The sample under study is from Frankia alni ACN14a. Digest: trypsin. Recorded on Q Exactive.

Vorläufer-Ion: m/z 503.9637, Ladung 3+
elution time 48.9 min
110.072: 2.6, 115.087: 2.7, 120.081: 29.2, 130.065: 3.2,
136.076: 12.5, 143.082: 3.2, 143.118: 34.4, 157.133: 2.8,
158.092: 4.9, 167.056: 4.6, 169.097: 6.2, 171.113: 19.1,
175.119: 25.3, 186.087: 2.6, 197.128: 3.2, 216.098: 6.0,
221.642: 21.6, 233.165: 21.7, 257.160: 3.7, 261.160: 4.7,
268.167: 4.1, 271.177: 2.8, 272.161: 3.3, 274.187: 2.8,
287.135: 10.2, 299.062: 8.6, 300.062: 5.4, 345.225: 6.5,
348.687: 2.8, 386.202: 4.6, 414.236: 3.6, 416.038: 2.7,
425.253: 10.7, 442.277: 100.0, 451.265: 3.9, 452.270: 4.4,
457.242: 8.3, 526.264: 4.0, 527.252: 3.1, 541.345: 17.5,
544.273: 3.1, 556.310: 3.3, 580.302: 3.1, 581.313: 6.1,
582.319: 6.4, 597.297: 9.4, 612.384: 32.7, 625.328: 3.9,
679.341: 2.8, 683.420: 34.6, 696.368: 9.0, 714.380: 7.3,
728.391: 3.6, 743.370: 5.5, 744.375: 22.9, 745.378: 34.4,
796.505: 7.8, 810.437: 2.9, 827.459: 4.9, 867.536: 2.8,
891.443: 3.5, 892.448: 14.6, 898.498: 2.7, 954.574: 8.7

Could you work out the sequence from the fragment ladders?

The precursor m/z of 503.9637 at charge 3+ translates to a neutral mass of 1508.869 Da.

y series, C-terminal end first, starting from the mass of water plus a proton (19.018):
y1 175.119: +156.101 = R
y2 274.187: +99.068 = V
y3 345.225: +71.038 = A
y4 442.277: +97.052 = P
y5 541.345: +99.068 = V
y6 612.384: +71.039 = A
y7 683.420: +71.036 = A
y8 796.505: +113.085 = L/I
y9 867.536: +71.031 = A
y10 954.574: +87.038 = S
Last y ion to whole peptide (MH+): 555.30 = an unassigned stretch

b ions: N-terminus first, starting mass one proton (1.007):
b2 171.113: +170.106 = possibly A + V, or G + L/I
b3 272.161: +101.048 = T
b4 386.202: +114.041 = N
b5 457.242: +71.040 = A
b6 556.310: +99.068 = V
b8 714.380: +158.070 = possibly A + S, or G + T
b9 827.459: +113.079 = L/I
b10 898.498: +71.039 = A

From these steps alone: [gap 170.106]TNAVSALAAVPAVR. Leu and Ile weigh the same, so both are written L.

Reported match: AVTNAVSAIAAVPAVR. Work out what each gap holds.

170.106: AV, 170.106 by calculation
Peptide mass: 1508.867 Da (calculated).

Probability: 0.99
Peak annotations: 175.119: y1, 274.187: y2, 345.225: y3, 442.277: y4, 221.642: y4++, 541.345: y5, 271.177: y5++, 612.384: y6, 683.420: y7, 796.505: y8, 867.536: y9, 954.574: y10, 171.113: b2, 272.161: b3, 386.202: b4, 457.242: b5, 556.310: b6, 714.380: b8, 827.459: b9, 898.498: b10, 158.092: y1-NH3, 257.160: y2-NH3, 425.253: y4-NH3, 625.328: b7-H2O, 696.368: b8-H2O, 810.437: b9-NH3, 143.118: a2, 115.087: int AA-CO, 143.082: int AA, 169.097: int PA, 186.087: int NA, 197.128: int VP, 216.098: int TN, 268.167: int AVP, 287.135: int TNA